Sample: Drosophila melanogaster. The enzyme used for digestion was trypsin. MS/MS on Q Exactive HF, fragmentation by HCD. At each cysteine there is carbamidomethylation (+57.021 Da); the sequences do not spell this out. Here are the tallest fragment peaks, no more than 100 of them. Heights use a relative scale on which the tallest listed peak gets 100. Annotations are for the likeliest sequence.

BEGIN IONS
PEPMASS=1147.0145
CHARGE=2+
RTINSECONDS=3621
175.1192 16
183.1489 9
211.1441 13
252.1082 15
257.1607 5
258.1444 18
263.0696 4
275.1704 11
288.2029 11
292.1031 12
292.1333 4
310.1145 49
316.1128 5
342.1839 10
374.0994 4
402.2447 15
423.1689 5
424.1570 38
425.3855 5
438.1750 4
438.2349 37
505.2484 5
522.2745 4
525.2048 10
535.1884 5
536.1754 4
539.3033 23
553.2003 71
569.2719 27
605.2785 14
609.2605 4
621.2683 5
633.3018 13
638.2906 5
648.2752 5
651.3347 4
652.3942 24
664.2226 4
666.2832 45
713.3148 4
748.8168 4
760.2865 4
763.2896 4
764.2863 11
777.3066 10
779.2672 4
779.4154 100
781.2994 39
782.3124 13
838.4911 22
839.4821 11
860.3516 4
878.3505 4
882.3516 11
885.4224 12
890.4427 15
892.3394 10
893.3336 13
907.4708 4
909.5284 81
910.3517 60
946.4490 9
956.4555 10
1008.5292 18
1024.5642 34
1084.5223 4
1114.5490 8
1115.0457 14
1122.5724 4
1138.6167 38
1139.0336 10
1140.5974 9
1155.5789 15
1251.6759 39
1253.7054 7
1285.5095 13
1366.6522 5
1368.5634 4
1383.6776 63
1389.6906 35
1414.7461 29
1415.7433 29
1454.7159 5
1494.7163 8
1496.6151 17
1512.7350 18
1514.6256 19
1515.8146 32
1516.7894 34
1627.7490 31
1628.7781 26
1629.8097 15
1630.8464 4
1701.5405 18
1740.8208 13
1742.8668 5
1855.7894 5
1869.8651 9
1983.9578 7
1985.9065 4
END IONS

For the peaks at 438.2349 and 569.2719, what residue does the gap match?
Gap: 131.0370 | Match: methionine (M) | Residue mass: 131.0405

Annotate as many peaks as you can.
275.1704 y(2); 438.2349 y(3); 569.2719 y(4); 779.4154 y(6); 907.4708 y(7); 1008.5292 y(8); 1155.5789 y(9); 1383.6776 y(11); 1512.7350 y(12); 1627.7490 y(13); 1740.8208 y(14); 1869.8651 y(15); 1983.9578 y(16); 310.1145 b(3); 424.1570 b(4); 553.2003 b(5); 666.2832 b(6); 781.2994 b(7); 910.3517 b(8); 1285.5095 b(11); 1514.6256 b(13); 1855.7894 b(16); 257.1607 y(2)-H2O; 258.1444 y(2)-NH3; 890.4427 y(7)-NH3; 1366.6522 y(11)-NH3; 1494.7163 y(12)-H2O; 292.1031 b(3)-H2O; 535.1884 b(5)-H2O; 536.1754 b(5)-NH3; 648.2752 b(6)-H2O; 763.2896 b(7)-H2O; 764.2863 b(7)-NH3; 892.3394 b(8)-H2O; 893.3336 b(8)-NH3; 1368.5634 b(12)-H2O; 1496.6151 b(13)-H2O; 748.8168 b(13)-H2O 2+; 525.2048 a(5); 638.2906 a(6); 882.3516 a(8); 183.1489 int(PL-CO); 211.1441 int(PL); 252.1082 int(HN); 342.1839 int(PLM); 423.1689 int(MYQ); 438.1750 int(GHNE); 505.2484 int(PLMY); 605.2785 int(PMFTQ); 633.3018 int(PLMYQ)

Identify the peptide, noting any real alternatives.
- N[Deamidated]GHNEIDEPMFTQPLMYQK - 0.98

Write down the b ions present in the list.
b3, b4, b5, b6, b7, b8, b11, b13 and b16.

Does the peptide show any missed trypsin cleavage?
No, none.

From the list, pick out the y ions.
y2, y3, y4, y6, y7, y8, y9, y11, y12, y13, y14, y15 and y16.